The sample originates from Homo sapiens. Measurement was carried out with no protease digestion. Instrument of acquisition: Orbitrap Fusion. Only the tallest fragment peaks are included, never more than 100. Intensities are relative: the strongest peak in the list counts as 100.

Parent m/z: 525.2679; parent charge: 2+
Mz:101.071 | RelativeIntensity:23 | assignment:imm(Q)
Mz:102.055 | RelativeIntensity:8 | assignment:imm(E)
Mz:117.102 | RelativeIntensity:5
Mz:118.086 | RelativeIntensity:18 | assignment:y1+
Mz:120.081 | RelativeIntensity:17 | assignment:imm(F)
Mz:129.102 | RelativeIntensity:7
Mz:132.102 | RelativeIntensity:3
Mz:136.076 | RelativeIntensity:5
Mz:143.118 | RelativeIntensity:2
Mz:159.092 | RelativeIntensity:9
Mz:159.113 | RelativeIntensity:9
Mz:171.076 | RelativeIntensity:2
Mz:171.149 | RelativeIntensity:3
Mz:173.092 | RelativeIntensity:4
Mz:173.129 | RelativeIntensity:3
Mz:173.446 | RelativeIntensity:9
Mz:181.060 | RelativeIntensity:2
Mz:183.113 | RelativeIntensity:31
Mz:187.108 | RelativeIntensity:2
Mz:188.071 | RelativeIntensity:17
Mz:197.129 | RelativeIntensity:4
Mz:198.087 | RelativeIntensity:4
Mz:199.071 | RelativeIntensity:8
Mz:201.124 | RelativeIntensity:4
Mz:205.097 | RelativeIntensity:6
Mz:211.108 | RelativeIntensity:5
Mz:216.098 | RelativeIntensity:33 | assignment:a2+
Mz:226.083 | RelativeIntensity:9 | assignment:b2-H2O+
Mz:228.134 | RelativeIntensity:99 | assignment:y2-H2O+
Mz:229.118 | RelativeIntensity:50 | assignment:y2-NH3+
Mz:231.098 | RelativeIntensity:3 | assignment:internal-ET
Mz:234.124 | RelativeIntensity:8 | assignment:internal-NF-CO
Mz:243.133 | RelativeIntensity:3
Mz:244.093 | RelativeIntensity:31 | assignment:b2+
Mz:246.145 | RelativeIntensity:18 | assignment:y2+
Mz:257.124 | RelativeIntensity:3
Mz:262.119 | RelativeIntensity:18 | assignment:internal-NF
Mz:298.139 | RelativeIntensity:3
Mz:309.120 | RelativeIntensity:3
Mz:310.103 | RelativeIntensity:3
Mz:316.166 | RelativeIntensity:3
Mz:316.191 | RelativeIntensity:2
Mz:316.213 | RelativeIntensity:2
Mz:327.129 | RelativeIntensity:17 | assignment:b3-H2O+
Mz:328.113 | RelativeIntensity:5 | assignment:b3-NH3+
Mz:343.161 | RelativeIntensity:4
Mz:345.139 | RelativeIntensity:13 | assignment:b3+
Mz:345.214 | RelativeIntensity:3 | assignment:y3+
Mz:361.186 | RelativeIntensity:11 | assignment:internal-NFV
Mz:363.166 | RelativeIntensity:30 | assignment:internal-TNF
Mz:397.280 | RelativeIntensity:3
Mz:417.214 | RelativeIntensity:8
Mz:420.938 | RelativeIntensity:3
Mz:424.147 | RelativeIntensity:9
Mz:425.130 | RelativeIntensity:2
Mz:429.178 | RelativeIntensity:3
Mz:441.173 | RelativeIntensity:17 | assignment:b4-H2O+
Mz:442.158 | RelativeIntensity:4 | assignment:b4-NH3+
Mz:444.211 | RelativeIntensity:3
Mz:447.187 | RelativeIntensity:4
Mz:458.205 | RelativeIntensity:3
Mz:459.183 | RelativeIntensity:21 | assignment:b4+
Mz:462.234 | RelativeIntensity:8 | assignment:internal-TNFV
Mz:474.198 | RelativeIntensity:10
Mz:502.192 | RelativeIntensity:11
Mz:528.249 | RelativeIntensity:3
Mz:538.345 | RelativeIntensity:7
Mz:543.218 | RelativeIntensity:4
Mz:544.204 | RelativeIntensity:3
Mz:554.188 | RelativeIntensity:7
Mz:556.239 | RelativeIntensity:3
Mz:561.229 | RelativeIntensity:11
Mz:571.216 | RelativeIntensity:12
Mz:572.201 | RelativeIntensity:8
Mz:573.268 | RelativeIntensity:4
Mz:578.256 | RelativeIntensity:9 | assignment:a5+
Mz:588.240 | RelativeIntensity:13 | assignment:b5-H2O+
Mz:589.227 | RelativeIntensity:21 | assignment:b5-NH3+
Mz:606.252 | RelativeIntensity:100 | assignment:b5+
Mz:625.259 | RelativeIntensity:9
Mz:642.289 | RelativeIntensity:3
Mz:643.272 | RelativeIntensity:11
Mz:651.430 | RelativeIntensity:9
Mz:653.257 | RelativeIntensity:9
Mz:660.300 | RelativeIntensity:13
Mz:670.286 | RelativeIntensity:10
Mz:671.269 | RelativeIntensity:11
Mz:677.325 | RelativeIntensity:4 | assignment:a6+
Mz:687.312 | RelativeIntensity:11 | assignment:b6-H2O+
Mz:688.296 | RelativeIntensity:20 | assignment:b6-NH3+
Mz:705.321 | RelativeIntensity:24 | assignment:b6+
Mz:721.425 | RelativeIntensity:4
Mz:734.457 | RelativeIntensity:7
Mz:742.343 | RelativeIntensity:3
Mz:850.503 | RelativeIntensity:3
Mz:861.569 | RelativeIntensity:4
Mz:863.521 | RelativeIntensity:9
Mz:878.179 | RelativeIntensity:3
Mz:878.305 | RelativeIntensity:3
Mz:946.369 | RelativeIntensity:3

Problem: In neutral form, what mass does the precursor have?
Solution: A neutral mass of 1048.521 Da follows from (m/z − 1.00728) × 2.

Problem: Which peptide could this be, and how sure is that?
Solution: NETNFVVQV
Probability: 0.99

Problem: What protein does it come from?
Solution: Putative lipid scramblase CLPTM1 (CLPTM1, O96005), residues 413 to 421.

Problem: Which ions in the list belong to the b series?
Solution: b2, b3, b4, b5 and b6.

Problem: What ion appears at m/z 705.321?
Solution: Peak at m/z 705.321, assigned b6+: the first 6 residues (NETNFV), charge 1+.

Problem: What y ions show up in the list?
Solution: y1, y2 and y3.